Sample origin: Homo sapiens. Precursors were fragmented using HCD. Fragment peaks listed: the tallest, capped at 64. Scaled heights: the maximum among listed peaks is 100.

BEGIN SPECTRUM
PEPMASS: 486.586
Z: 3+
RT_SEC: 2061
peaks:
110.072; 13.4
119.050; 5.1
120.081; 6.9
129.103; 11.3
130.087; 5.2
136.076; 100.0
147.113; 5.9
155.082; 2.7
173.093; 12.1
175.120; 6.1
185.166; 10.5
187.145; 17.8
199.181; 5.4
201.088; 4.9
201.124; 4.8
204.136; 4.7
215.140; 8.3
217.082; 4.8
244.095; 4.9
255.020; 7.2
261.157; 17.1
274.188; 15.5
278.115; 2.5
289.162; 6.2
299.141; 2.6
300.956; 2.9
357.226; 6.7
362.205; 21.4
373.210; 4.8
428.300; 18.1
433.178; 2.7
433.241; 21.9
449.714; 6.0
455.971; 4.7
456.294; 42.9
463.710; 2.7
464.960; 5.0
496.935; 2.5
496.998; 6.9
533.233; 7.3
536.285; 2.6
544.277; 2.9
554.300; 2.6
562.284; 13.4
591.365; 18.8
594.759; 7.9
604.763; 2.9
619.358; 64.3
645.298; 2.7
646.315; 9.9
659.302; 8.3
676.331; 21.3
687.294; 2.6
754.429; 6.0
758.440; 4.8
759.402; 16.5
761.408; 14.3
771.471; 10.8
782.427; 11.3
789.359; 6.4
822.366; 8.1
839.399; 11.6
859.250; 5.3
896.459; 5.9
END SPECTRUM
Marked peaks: 147.113 [y1]; 204.136 [y2]; 261.157 [y3]; 362.205 [y4]; 433.241 [y5]; 562.284 [y6]; 676.331 [y7]; 839.399 [y8]; 357.226 [b3]; 456.294 [b4]; 619.358 [b5]; 782.427 [b6]; 896.459 [b7]; 129.103 [y1-H2O]; 130.087 [y1-NH3]; 173.093 [y4-NH3(2+)]; 544.277 [y6-H2O]; 659.302 [y7-NH3]; 822.366 [y8-NH3]; 428.300 [a4]; 591.365 [a5]; 754.429 [a6]; 201.088 [int(EA)]; 201.124 [int(IS)]; 244.095 [int(NE)]; 278.115 [int(YN)]; 136.076 [imm(Y)]
Top candidate: RISVYYNEATGGK
Confidence: 99%
Could also be: -
Modifications: none | Elemental formula: C64H100N18O21 | Matched intensity: 65% | Species: Homo sapiens | Precursor neutral mass: 1456.736 Da